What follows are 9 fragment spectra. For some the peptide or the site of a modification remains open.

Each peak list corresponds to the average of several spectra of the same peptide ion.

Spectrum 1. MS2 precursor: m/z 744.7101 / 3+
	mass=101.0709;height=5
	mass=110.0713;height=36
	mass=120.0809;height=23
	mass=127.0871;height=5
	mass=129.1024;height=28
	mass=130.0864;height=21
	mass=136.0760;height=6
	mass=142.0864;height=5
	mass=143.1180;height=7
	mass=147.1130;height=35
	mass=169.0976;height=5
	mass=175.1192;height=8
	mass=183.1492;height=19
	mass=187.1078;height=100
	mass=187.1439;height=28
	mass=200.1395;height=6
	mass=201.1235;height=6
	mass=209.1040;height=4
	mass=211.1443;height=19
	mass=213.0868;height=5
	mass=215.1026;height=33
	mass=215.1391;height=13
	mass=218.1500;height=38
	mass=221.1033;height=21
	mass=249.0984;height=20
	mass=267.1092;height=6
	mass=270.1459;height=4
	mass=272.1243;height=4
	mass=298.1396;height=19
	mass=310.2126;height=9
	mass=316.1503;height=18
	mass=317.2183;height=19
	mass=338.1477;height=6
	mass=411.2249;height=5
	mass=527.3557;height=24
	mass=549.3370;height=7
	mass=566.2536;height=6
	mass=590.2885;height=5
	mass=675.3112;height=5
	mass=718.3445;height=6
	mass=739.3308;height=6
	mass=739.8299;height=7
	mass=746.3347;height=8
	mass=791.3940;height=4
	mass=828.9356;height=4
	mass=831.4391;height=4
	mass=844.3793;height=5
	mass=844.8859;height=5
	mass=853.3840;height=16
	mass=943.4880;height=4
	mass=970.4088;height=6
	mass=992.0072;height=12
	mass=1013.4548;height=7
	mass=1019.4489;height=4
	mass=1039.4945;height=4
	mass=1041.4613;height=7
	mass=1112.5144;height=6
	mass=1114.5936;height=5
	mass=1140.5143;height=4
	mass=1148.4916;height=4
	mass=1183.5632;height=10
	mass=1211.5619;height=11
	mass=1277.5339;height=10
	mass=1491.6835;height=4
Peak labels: y1+ = 147.1130, y2+ = 218.1500, y3+ = 317.2183, y5+ = 527.3557, b2+ = 215.1026, b3+ = 316.1503, b8+ = 970.4088, b10+ = 1140.5143, b11+ = 1211.5619, b13++ = 739.3308, b15++ = 853.3840, y1-H2O+ = 129.1024, y1-NH3+ = 130.0864, y2-H2O+ = 200.1395, y2-NH3+ = 201.1235, b3-H2O+ = 298.1396, b4-H2O+ = 411.2249, b15-H2O++ = 844.3793, a2+ = 187.1078, a10+ = 1112.5144, a11+ = 1183.5632, internal-PI-CO = 183.1492, internal-TI-CO = 187.1439, internal-AH = 209.1040, internal-PI = 211.1443, internal-DP = 213.0868, internal-TI = 215.1391, internal-HE-H2O = 249.0984, internal-HE = 267.1092, internal-PIV = 310.2126, internal-AHE = 338.1477, imm H = 110.0713, imm F = 120.0809, b13++ iso1 = 739.8299, b15-H2O++ iso1 = 844.8859
ID: DVTIEEFNAVAHELDPIVAK with a sodium ion in place of a proton (+21.982 Da); the site is not settled
Certainty: almost certain

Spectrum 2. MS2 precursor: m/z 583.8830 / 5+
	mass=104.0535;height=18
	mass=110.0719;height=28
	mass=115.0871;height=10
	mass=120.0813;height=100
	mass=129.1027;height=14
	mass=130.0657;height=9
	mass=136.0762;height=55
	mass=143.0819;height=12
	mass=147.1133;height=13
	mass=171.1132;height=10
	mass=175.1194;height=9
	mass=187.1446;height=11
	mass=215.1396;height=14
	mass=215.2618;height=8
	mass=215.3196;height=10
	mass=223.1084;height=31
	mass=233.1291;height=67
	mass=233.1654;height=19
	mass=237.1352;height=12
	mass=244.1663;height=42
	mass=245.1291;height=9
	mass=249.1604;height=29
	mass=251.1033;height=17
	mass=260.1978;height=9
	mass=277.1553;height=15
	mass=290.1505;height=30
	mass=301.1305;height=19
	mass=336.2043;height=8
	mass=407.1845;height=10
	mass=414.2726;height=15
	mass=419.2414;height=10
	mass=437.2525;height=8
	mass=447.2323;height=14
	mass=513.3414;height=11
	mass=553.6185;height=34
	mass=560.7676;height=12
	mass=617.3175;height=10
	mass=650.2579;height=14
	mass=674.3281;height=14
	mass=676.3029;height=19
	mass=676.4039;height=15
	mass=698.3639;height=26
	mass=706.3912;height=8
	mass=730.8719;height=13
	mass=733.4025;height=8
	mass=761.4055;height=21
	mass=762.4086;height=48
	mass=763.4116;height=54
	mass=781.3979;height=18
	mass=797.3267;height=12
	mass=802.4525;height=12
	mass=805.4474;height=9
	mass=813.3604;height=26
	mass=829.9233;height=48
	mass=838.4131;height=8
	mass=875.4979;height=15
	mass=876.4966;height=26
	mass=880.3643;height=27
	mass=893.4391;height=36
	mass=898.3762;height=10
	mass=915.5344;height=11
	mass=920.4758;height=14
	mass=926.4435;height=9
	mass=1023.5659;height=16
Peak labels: y1+ = 175.1194, y4+ = 447.2323, y7+ = 676.3029, y8+ = 813.3604, y8++ = 407.1845, y9+ = 926.4435, y11++ = 560.7676, y13++ = 674.3281, y14++ = 730.8719, y15++ = 781.3979, y16++ = 829.9233, y16+++ = 553.6185, b2+ = 301.1305, b5+ = 650.2579, b6+ = 797.3267, b7+ = 898.3762, b7-H2O+ = 880.3643, imm H = 110.0719, imm F = 120.0813, imm Y = 136.0762
ID: YHYDAFTVPYPTLNLGHIHGGDASNR
Certainty: almost certain
Share of listed intensity explained: 38%

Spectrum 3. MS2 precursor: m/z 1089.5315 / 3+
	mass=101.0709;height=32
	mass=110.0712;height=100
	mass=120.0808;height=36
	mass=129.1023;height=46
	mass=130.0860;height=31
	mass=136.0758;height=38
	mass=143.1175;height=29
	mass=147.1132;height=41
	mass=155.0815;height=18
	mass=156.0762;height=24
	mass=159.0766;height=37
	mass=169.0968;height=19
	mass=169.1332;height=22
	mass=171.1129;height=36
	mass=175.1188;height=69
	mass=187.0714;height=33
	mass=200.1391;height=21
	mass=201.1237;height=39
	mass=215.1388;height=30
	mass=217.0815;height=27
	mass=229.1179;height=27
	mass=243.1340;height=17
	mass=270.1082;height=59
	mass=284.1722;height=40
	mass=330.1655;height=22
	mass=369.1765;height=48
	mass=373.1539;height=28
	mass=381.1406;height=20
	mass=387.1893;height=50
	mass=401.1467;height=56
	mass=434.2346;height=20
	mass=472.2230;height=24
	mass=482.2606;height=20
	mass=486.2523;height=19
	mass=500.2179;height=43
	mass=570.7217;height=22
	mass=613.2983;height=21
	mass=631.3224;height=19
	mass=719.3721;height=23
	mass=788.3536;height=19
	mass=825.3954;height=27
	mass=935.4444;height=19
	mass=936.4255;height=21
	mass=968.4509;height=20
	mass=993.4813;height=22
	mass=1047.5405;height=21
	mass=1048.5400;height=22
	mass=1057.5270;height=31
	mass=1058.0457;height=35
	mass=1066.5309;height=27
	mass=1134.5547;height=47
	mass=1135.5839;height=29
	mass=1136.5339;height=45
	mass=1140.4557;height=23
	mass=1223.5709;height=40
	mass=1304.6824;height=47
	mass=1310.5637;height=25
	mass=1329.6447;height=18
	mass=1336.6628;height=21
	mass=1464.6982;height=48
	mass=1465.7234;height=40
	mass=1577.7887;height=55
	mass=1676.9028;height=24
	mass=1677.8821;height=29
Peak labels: y1+ = 147.1132, y2+ = 284.1722, y5+ = 631.3224, y7+ = 825.3954, y9+ = 1066.5309, b2+ = 187.0714, b11+ = 1140.4557, b13+ = 1310.5637, y1-H2O+ = 129.1023, y1-NH3+ = 130.0860, y5-H2O+ = 613.2983, y8-H2O+ = 935.4444, y8-NH3+ = 936.4255, y9-H2O+ = 1048.5400, a2+ = 159.0766, internal-TEV = 330.1655, imm Q = 101.0709, imm H = 110.0712, imm F = 120.0808
ID: DANDTGSTEVQVALLTAQINHLQGHFAEHK and a sodium ion in place of a proton (+21.982 Da), position not fixed by the fragments
Certainty: highly likely

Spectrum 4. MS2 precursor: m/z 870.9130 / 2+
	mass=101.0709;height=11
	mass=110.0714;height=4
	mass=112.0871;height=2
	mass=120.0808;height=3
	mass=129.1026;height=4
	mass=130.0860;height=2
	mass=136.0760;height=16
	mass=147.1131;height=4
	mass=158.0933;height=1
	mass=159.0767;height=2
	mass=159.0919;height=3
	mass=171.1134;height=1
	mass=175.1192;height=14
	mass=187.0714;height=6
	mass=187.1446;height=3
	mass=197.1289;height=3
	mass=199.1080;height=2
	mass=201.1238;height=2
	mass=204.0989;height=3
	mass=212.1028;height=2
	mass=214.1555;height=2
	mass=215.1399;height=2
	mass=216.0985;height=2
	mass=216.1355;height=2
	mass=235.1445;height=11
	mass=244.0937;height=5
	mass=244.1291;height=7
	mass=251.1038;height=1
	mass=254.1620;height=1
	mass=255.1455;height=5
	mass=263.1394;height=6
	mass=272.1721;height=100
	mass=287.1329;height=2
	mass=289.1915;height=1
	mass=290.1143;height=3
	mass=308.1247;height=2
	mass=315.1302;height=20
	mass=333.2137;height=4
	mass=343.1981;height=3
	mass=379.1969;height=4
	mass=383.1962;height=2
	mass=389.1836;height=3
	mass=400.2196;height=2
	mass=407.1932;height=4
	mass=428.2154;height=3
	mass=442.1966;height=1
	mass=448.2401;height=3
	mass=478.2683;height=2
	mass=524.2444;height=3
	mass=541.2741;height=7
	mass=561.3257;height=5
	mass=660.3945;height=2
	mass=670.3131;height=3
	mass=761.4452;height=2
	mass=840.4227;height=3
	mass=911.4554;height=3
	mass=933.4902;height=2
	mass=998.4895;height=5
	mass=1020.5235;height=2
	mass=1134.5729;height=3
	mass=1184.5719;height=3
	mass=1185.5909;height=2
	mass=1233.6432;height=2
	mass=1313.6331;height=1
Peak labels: y1+ = 175.1192, y2+ = 272.1721, y5+ = 541.2741, y6+ = 670.3131, y8+ = 840.4227, y9+ = 911.4554, y10+ = 998.4895, y11+ = 1184.5719, b2+ = 187.0714, b3+ = 315.1302, b4+ = 428.2154, y1-NH3+ = 158.0933, y2-H2O+ = 254.1620, y2-NH3+ = 255.1455, y5-NH3+ = 524.2444, a2+ = 159.0767, a3+ = 287.1329, a4+ = 400.2196, internal-GI = 171.1134, internal-SAG = 216.0985, internal-DQ = 244.0937, imm Q = 101.0709, imm R-NH3 = 112.0871, imm W = 159.0919, y11+ iso1 = 1185.5909
ID: ADQIQ[Deamidated]WSAGIEPGDPR
Certainty: almost certain
Share of listed intensity explained: 62%

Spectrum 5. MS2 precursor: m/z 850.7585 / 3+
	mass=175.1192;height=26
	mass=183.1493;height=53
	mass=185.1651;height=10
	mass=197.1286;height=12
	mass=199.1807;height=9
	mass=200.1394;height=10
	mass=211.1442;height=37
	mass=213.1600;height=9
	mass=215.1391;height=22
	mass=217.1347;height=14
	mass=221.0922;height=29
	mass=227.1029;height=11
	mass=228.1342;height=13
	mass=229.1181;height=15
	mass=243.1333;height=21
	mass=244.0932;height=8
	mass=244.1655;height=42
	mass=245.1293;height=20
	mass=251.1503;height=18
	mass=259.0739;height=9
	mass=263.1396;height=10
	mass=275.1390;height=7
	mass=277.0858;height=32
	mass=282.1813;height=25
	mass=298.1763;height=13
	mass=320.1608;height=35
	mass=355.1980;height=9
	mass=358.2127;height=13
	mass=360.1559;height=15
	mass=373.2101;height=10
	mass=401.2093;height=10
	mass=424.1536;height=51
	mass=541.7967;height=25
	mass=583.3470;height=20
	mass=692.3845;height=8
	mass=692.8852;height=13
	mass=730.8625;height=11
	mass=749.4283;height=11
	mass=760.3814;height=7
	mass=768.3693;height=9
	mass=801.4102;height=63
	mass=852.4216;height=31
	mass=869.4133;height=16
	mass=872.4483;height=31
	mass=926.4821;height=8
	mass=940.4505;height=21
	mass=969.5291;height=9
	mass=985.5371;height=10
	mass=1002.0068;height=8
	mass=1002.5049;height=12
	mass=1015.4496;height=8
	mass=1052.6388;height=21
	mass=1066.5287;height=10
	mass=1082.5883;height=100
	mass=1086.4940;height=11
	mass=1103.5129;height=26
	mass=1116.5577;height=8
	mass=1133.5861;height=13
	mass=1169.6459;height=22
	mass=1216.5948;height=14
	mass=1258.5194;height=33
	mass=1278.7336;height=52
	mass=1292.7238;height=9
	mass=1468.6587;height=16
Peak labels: y2+ = 244.1655, y3+ = 373.2101, y5+ = 583.3470, y8+ = 969.5291, y10+ = 1169.6459, y18++ = 1002.0068, y19++ = 1066.5287, b2+ = 221.0922, b3+ = 320.1608, b14+ = 1468.6587, y3-H2O+ = 355.1980, y18++ iso1 = 1002.5049
ID: YGVVEFDNN[Deamidated]GTAISLEEKPLEPK
Certainty: more likely than not
Competing matches: YGVVEFDN[Deamidated]NGTAISLEEKPLEPK [less likely]

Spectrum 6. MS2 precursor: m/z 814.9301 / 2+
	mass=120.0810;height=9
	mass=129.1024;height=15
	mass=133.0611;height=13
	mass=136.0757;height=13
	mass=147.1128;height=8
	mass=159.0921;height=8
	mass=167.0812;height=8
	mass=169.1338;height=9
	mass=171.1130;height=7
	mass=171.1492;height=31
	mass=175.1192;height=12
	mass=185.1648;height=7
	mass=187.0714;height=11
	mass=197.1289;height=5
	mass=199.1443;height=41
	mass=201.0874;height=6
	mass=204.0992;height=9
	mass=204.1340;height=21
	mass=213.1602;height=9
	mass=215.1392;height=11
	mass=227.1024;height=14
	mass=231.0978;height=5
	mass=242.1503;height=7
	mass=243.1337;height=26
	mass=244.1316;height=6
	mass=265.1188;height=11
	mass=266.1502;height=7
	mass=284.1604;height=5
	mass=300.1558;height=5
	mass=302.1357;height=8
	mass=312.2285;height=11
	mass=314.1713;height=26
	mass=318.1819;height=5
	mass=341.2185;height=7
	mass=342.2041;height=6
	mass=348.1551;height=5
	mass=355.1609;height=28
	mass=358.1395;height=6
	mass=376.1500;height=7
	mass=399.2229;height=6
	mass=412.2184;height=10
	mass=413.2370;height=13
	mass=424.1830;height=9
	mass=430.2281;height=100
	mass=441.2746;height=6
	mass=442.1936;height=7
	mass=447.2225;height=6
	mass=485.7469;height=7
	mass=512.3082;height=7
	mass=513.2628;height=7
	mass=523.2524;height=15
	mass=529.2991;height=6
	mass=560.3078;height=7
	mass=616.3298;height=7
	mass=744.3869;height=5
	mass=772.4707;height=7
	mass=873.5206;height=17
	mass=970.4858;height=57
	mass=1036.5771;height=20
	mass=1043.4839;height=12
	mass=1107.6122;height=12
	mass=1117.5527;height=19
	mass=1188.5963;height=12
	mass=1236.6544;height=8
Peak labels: y1+ = 147.1128, y2+ = 204.1340, y4+ = 430.2281, y5+ = 529.2991, y6+ = 616.3298, y7+ = 744.3869, y9+ = 970.4858, y9++ = 485.7469, y10+ = 1117.5527, y11+ = 1188.5963, b2+ = 199.1443, b3+ = 312.2285, b4+ = 441.2746, b5+ = 512.3082, y1-H2O+ = 129.1024, y4-H2O+ = 412.2184, a2+ = 171.1492, internal-VP-CO = 169.1338, internal-VL-CO = 185.1648, internal-EG = 187.0714, internal-VP = 197.1289, internal-EA = 201.0874, internal-VL = 213.1602, internal-LE-CO = 215.1392, internal-PE = 227.1024, internal-LE = 243.1337, internal-SVP-H2O = 266.1502, internal-SVP = 284.1604, internal-LEA = 314.1713, internal-VLE = 342.2041, internal-EAF = 348.1551, internal-PEQ = 355.1609, internal-VLEA = 413.2370, internal-PEQS = 442.1936, imm F = 120.0810
ID: VVLEAFPEQSVPEGK
Certainty: almost certain
Share of listed intensity explained: 68%

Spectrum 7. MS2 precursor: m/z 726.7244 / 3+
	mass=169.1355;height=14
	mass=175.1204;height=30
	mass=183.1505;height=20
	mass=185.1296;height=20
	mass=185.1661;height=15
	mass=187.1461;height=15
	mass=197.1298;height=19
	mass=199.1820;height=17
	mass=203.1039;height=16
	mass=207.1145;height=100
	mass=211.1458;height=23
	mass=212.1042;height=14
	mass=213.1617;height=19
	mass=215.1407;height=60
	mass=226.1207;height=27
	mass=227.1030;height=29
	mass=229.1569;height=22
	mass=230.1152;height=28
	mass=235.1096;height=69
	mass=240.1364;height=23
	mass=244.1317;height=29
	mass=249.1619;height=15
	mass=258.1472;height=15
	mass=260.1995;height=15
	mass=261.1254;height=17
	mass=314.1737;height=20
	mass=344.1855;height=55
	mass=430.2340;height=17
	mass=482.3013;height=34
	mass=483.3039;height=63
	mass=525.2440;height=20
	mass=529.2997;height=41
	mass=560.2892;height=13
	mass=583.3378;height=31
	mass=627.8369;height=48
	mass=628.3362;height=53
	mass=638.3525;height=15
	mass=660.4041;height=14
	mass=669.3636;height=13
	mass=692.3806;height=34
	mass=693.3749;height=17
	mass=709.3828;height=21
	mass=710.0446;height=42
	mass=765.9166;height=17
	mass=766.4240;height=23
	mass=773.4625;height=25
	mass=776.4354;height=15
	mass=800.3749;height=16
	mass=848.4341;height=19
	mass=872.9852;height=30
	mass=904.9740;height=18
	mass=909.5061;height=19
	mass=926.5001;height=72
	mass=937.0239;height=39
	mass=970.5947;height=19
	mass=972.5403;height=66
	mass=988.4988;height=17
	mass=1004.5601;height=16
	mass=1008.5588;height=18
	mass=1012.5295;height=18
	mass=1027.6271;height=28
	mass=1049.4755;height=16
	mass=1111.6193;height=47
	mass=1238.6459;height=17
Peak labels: y2+ = 260.1995, y3++ = 187.1461, y12++ = 709.3828, y13++ = 765.9166, y15++ = 872.9852, y17++ = 937.0239, y18++ = 972.5403, b2+ = 235.1096, a2+ = 207.1145, internal-GAT-H2O = 212.1042, internal-GAT = 230.1152, internal-AVS-H2O = 240.1364, internal-AVS = 258.1472, internal-QQLI = 483.3039, y13++ iso1 = 766.4240
ID: YAAGATLIEMDRAVSQQLIK
Certainty: highly likely
Share of listed intensity explained: 30%

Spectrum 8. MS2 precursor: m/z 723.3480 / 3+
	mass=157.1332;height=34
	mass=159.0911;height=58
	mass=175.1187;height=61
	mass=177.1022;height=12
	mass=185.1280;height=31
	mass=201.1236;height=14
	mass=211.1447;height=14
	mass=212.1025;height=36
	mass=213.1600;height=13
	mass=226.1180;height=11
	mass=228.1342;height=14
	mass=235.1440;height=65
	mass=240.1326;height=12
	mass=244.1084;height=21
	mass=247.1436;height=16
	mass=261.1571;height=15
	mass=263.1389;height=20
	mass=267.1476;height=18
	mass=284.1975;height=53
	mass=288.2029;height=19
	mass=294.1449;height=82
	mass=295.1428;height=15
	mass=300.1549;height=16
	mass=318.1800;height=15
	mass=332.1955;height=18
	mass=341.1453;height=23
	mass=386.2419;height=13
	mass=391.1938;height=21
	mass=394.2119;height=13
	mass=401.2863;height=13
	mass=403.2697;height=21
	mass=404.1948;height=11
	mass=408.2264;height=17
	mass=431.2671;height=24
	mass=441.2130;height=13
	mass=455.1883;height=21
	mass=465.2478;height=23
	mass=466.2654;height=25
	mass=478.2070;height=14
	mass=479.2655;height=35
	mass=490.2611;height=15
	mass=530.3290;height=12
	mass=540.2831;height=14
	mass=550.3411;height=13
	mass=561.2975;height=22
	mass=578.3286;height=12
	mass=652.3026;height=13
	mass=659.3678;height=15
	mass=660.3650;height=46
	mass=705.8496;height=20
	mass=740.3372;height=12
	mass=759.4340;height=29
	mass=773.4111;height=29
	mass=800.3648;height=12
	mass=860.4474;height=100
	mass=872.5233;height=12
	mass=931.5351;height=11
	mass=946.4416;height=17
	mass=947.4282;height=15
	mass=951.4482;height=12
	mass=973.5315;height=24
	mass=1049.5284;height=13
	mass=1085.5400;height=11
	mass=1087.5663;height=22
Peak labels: y1+ = 175.1187, y2+ = 288.2029, y3+ = 401.2863, y4+ = 530.3290, y5+ = 659.3678, y6+ = 773.4111, y7+ = 860.4474, y8+ = 973.5315, y9+ = 1087.5663, b2+ = 263.1389, b6+ = 740.3372, y12-H2O++ = 705.8496, a2+ = 235.1440, internal-WGYA = 478.2070, imm W = 159.0911
ID: VYWGYAPN[Deamidated]ENLSNEELIR
Certainty: more likely than not
Competing matches: VYWGYAPNEN[Deamidated]LSNEELIR [less likely]

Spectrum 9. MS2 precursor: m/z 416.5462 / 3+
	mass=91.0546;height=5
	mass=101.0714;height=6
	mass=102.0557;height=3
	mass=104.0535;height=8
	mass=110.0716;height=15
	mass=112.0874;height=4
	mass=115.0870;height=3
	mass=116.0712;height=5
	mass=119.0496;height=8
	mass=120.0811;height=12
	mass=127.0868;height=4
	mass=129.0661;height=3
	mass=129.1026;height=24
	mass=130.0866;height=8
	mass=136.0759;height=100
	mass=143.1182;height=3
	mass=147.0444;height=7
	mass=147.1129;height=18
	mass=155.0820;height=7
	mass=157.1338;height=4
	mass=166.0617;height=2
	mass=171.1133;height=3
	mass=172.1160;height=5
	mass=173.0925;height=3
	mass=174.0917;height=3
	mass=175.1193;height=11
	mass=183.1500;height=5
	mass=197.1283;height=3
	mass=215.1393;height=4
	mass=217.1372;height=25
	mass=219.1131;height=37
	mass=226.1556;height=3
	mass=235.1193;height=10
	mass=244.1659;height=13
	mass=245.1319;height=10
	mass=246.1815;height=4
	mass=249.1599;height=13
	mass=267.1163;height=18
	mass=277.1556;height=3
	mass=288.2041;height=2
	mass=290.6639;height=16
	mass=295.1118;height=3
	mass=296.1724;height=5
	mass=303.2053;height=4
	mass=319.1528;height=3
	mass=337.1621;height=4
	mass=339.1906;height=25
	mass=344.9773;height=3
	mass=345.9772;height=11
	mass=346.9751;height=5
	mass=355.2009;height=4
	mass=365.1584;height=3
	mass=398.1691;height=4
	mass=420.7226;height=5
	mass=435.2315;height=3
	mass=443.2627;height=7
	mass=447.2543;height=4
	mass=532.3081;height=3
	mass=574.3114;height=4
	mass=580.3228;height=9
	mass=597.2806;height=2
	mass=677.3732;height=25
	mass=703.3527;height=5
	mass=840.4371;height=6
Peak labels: y1+ = 147.1129, y2+ = 244.1659, y4+ = 443.2627, y5+ = 580.3228, y5++ = 290.6639, y6+ = 677.3732, y6++ = 339.1906, y7+ = 840.4371, y7++ = 420.7226, b2+ = 295.1118, y1-H2O+ = 129.1026, y1-NH3+ = 130.0866, y2-H2O+ = 226.1556, y3-NH3+ = 355.2009, a2+ = 267.1163, internal-MI-CO = 217.1372, internal-PH = 235.1193, internal-MI = 245.1319, internal-IY-CO = 249.1599, internal-IY = 277.1556, internal-HAQ = 337.1621, imm Q = 101.0714, imm M = 104.0535, imm H = 110.0716, imm Y = 136.0759
ID: YMIYPHAQPK
Certainty: almost certain
Share of listed intensity explained: 64%

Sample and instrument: The specimen is from Escherichia coli. Peptides were fragmented with HCD.